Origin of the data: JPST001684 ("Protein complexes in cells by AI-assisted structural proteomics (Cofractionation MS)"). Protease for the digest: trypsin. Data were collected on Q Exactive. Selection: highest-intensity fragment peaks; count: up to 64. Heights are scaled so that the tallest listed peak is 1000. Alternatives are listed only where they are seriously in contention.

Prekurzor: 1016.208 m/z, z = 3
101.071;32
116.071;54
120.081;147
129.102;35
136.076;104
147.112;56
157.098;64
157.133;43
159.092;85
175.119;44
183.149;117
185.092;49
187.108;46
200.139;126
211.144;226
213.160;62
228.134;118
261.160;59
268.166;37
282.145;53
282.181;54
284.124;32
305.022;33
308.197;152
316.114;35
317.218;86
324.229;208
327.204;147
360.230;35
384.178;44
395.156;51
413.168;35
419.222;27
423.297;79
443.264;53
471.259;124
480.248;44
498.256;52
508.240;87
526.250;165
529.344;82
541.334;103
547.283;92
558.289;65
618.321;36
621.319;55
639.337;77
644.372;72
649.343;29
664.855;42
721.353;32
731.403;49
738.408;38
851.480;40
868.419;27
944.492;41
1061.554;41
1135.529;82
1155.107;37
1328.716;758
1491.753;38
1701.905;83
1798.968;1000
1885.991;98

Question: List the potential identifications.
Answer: {"EDAPLIVLFYSPPLYPAVSSKDDQLIR": 0.99}

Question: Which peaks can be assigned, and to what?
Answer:
  1798.968 y16
  1328.716 y12
  211.144 int(PL)
  324.229 int(PLI)
  526.250 b5
  308.197 int(PPL)
  120.081 F immonium
  471.259 int(PPLY)
  183.149 int(PL-CO)
  136.076 Y immonium
  1885.991 y17
  508.240 b5-H2O
  1701.905 y15
  529.344 y4
  423.297 int(PLIV)
  639.337 b6
  644.372 y5
  157.098 int(SP-CO)
  213.160 int(IV)
  261.160 int(LF)
  621.319 b6-H2O
  282.181 int(APL)
  282.145 int(SPP)
  498.256 a5
  395.156 b4-H2O
  185.092 int(SP)
  187.108 int(VS)
  175.119 y1
  664.855 y12 2+
  1061.554 y9
  851.480 b8
  738.408 b7
  1491.753 y13
  1155.107 y20 2+
  268.166 int(PAV)
  316.114 b3
  360.230 int(VLF)
  413.168 b4
  101.071 Q immonium
  284.124 int(DAP)

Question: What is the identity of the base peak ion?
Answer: m/z 1798.968 corresponds to y16, i.e. the last 16 residues (PPLYPAVSSKDDQLIR), charge 1+.

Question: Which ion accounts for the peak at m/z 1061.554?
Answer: m/z 1061.554 is assigned as y9, that is, the last 9 residues (SSKDDQLIR), charge 1+.

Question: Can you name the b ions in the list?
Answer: b3, b4, b5, b6, b7 and b8.

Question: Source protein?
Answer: Uncharacterized protein YqjN (yqjN, P54551), residues 402 to 428.